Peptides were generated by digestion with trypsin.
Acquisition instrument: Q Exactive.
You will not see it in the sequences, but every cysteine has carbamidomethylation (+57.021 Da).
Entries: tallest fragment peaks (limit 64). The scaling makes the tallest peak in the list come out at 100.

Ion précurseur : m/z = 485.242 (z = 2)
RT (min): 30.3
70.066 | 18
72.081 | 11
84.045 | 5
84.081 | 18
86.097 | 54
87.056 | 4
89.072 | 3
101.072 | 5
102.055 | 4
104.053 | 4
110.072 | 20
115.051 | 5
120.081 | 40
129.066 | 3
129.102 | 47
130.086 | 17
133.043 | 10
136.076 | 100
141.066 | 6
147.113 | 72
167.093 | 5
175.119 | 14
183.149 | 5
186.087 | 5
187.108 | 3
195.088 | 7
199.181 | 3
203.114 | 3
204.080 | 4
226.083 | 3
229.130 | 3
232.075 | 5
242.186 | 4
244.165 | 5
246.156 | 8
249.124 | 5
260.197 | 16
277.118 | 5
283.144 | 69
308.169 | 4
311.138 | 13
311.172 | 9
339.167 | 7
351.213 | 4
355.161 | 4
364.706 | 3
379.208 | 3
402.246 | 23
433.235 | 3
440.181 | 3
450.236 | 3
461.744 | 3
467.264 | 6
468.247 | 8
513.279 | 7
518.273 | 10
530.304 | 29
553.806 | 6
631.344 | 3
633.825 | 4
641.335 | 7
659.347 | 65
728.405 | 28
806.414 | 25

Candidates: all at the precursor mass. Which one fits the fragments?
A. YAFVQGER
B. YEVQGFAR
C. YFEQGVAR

C, sequence YFEQGVAR. Matched b and y fragment ions: 2 for A, 3 for B and 8 for C.

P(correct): 99%
Marked peaks: 136.076 is imm. Y; 283.144 is a2; 659.347 is y6; 120.081 is imm. F; 530.304 is y5; 806.414 is y7; 402.246 is y4; 175.119 is y1; 311.138 is b2; 72.081 is imm. V; 246.156 is y2; 641.335 is y6-H2O; 513.279 is y5-NH3; 277.118 is internal FE; 249.124 is internal FE-CO; 101.072 is imm. Q; 84.045 is imm. E-H2O; 186.087 is internal QG; 102.055 is imm. E; 229.130 is y2-NH3; 440.181 is b3